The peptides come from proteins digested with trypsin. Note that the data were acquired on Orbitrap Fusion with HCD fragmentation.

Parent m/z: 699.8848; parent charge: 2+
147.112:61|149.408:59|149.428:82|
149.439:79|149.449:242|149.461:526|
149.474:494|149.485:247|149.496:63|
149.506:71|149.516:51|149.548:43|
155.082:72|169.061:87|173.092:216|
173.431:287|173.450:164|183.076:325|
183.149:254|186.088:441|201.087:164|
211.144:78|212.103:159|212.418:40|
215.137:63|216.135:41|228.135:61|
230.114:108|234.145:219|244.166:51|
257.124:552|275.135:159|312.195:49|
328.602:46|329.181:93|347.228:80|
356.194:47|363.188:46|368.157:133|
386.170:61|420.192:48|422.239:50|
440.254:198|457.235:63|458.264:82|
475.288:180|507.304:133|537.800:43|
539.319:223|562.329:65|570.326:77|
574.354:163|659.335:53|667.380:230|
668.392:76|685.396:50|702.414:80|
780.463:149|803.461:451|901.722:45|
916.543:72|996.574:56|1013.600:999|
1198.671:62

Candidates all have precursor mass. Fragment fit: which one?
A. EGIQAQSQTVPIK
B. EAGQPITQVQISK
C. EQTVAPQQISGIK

The answer is B, EAGQPITQVQISK.

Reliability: 0.99
Assigned peaks: 147.112 (y1) | 173.092 (a2) | 183.076 (b2-H2O) | 201.087 (b2) | 216.135 (y2-H2O) | 230.114 (a3) | 234.145 (y2) | 257.124 (AGQ internal) | 329.181 (TQV internal) | 347.228 (y3) | 356.194 (QVQ internal) | 368.157 (b4-H2O) | 386.170 (b4) | 458.264 (y4-NH3) | 475.288 (y4) | 507.304 (y9^2) | 539.319 (PITQV internal) | 562.329 (y10-H2O^2) | 574.354 (y5) | 667.380 (PITQVQ internal) | 702.414 (y6) | 803.461 (y7) | 916.543 (y8) | 996.574 (y9-NH3) | 1013.600 (y9) | 1198.671 (y11)